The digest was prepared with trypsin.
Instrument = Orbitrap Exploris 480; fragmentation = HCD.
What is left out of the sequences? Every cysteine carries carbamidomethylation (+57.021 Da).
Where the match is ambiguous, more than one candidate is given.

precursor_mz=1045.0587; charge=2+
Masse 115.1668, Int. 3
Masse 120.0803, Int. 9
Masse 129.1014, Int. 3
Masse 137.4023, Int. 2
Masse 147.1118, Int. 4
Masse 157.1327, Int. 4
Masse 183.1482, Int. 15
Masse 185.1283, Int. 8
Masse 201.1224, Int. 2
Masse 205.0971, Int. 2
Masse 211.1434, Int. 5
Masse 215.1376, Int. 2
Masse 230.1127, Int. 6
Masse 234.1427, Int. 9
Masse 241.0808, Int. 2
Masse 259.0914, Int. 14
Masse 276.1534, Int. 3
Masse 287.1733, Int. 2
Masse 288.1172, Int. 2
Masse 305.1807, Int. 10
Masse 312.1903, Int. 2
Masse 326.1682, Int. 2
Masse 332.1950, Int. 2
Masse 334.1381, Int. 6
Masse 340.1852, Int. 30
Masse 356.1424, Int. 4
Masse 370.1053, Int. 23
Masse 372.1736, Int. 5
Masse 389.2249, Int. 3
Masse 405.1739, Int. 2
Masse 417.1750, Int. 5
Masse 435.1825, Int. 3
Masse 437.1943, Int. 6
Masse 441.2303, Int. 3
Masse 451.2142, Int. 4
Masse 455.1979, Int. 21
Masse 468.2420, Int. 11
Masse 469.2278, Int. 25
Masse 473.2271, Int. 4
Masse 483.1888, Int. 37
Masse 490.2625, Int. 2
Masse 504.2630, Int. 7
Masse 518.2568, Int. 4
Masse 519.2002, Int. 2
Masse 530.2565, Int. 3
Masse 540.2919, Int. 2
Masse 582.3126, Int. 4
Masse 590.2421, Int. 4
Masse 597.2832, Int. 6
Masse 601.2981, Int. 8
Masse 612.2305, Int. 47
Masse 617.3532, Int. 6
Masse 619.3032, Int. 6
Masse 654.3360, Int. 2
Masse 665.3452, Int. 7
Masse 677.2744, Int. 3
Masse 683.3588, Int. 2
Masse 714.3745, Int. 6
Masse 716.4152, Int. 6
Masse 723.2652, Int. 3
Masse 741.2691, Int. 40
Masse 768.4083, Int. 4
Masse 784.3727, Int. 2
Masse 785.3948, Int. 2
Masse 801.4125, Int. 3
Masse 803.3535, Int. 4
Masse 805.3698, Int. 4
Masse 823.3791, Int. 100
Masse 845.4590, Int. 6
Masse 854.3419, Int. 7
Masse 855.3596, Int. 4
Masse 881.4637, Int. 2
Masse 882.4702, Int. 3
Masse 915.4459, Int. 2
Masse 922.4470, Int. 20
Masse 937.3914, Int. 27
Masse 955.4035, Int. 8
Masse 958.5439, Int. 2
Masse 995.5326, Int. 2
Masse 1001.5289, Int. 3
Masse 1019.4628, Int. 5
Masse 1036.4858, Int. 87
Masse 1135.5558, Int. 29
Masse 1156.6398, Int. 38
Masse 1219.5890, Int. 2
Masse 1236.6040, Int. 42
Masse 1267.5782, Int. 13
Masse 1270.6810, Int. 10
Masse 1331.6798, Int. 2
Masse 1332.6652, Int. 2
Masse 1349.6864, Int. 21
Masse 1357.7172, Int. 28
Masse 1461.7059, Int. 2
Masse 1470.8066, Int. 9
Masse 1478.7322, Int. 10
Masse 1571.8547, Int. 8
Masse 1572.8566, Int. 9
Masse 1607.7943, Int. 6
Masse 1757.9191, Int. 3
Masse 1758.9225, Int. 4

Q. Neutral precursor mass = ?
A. Evaluating 2 × (m/z − 1.00728) gives 2088.103 Da.

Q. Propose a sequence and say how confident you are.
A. ALFGETISNPTLEVLDIEK
Confidence: confident
Lower-ranked matches: -

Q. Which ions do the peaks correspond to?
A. 147.1118 y1+, 276.1534 y2+, 504.2630 y4+, 617.3532 y5+, 716.4152 y6+, 845.4590 y7+, 958.5439 y8+, 1156.6398 y10+, 1270.6810 y11+, 1357.7172 y12+, 1470.8066 y13+, 1571.8547 y14+, 1757.9191 y16+, 185.1283 b2+, 332.1950 b3+, 389.2249 b4+, 518.2568 b5+, 619.3032 b6+, 129.1014 y1-H2O+, 601.2981 b6-H2O+, 714.3745 b7-H2O+, 801.4125 b8-H2O+, 915.4459 b9-H2O+, 157.1327 a2+, 490.2625 a5+, 120.0803 imm(F), 1572.8566 y14+ isotope, 1758.9225 y16+ isotope

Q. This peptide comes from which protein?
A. O-acetylhomoserine aminocarboxypropyltransferase/cysteine synthase (DWX27_17715, A0A3E4KQE8, Bacteroides intestinalis), residues 150 to 168.